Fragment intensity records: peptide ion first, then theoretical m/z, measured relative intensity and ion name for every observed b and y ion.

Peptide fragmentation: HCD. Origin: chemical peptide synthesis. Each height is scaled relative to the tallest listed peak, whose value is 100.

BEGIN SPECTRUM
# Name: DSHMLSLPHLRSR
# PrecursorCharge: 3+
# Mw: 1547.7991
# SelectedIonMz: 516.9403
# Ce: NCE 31
| MZ | Intensity (%) | Ion |
| --- | --- | --- |
| 881.419 | 1 | b8 |
| 784.366 | 1 | b7 |
| 765.448 | 3 | y6 |
| 717.393 | 2 | y12^2 |
| 673.877 | 12 | y11^2 |
| 671.282 | 1 | b6 |
| 668.395 | 1 | y5 |
| 605.348 | 100 | y10^2 |
| 584.250 | 3 | b5 |
| 539.828 | 76 | y9^2 |
| 483.286 | 30 | y8^2 |
| 471.166 | 9 | b4 |
| 439.770 | 5 | y7^2 |
| 418.252 | 1 | y3 |
| 383.228 | 10 | y6^2 |
| 340.125 | 23 | b3 |
| 262.151 | 1 | y2 |
| 203.066 | 1 | b2 |
| 175.119 | 3 | y1 |
END SPECTRUM

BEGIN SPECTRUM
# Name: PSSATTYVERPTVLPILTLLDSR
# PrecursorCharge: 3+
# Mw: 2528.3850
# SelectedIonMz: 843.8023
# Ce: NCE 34
| MZ | Intensity (%) | Ion |
| --- | --- | --- |
| 1502.785 | 9 | b14 |
| 1437.868 | 13 | y13 |
| 1389.701 | 4 | b13 |
| 1216.673 | 62 | y22^2 |
| 1173.157 | 56 | y21^2 |
| 1140.699 | 6 | y10 |
| 1129.641 | 23 | y20^2 |
| 1094.123 | 43 | y19^2 |
| 1043.599 | 41 | y18^2 |
| 1027.615 | 51 | y9 |
| 993.075 | 23 | y17^2 |
| 930.562 | 12 | y8 |
| 911.543 | 16 | y16^2 |
| 862.009 | 10 | y15^2 |
| 817.478 | 30 | y7 |
| 800.422 | 6 | b15^2 |
| 797.488 | 14 | y14^2 |
| 751.896 | 7 | b14^2 |
| 704.394 | 25 | y6 |
| 695.354 | 9 | b13^2 |
| 645.820 | 7 | b12^2 |
| 603.346 | 9 | y5 |
| 570.853 | 2 | y10^2 |
| 546.770 | 4 | b10^2 |
| 514.311 | 8 | y9^2 |
| 490.262 | 6 | y4 |
| 444.209 | 7 | b5 |
| 377.178 | 4 | y3 |
| 343.161 | 16 | b4 |
| 272.124 | 19 | b3 |
| 262.151 | 100 | y2 |
| 185.092 | 40 | b2 |
| 175.119 | 17 | y1 |
END SPECTRUM

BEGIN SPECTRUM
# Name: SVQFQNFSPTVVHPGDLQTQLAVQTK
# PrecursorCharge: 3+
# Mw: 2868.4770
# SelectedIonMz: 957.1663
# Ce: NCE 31
| MZ | Intensity (%) | Ion |
| --- | --- | --- |
| 1634.886 | 4 | y15 |
| 1535.818 | 11 | y14 |
| 1398.759 | 46 | y13 |
| 1334.674 | 7 | b12 |
| 1301.706 | 5 | y12 |
| 1278.166 | 7 | y23^2 |
| 1204.632 | 3 | y22^2 |
| 1162.587 | 3 | b21^2 |
| 1140.603 | 15 | y21^2 |
| 1129.658 | 6 | y10 |
| 1083.581 | 15 | y20^2 |
| 1016.573 | 2 | y9 |
| 1010.047 | 24 | y19^2 |
| 966.531 | 34 | y18^2 |
| 938.437 | 4 | b8 |
| 918.005 | 3 | y17^2 |
| 888.515 | 6 | y8 |
| 851.405 | 6 | b7 |
| 817.947 | 6 | y15^2 |
| 787.467 | 5 | y7 |
| 768.412 | 20 | y14^2 |
| 704.336 | 5 | b6 |
| 699.883 | 14 | y13^2 |
| 659.409 | 9 | y6 |
| 590.293 | 3 | b5 |
| 546.325 | 21 | y5 |
| 475.287 | 22 | y4 |
| 462.235 | 21 | b4 |
| 376.219 | 29 | y3 |
| 315.166 | 100 | b3 |
| 248.160 | 18 | y2 |
| 187.108 | 50 | b2 |
| 147.113 | 6 | y1 |
END SPECTRUM

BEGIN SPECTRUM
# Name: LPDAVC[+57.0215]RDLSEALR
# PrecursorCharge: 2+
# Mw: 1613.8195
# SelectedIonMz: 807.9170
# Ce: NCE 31
| MZ | Intensity (%) | Ion |
| --- | --- | --- |
| 1440.715 | 11 | b13 |
| 1327.631 | 5 | b12 |
| 1256.594 | 11 | b11 |
| 1127.551 | 1 | b10 |
| 1040.519 | 2 | b9 |
| 927.435 | 15 | b8 |
| 812.408 | 3 | b7 |
| 803.426 | 5 | y7 |
| 751.375 | 9 | y13^2 |
| 720.861 | 1 | b13^2 |
| 702.849 | 27 | y12^2 |
| 688.399 | 19 | y6 |
| 664.319 | 6 | b12^2 |
| 645.335 | 100 | y11^2 |
| 628.801 | 2 | b11^2 |
| 575.315 | 2 | y5 |
| 560.282 | 1 | y9^2 |
| 496.277 | 2 | b5 |
| 488.283 | 2 | y4 |
| 397.208 | 4 | b4 |
| 359.240 | 15 | y3 |
| 326.171 | 2 | b3 |
| 288.203 | 2 | y2 |
| 211.144 | 2 | b2 |
| 175.119 | 23 | y1 |
END SPECTRUM

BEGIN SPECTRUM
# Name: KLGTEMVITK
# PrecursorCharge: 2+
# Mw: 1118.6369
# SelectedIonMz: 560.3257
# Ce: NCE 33
| MZ | Intensity (%) | Ion |
| --- | --- | --- |
| 991.549 | 65 | y9 |
| 973.539 | 18 | b9 |
| 878.465 | 100 | y8 |
| 872.491 | 30 | b8 |
| 821.444 | 8 | y7 |
| 759.407 | 43 | b7 |
| 720.396 | 7 | y6 |
| 660.339 | 18 | b6 |
| 591.353 | 10 | y5 |
| 529.298 | 6 | b5 |
| 460.313 | 11 | y4 |
| 361.245 | 22 | y3 |
| 248.160 | 59 | y2 |
| 242.186 | 15 | b2 |
| 147.113 | 53 | y1 |
END SPECTRUM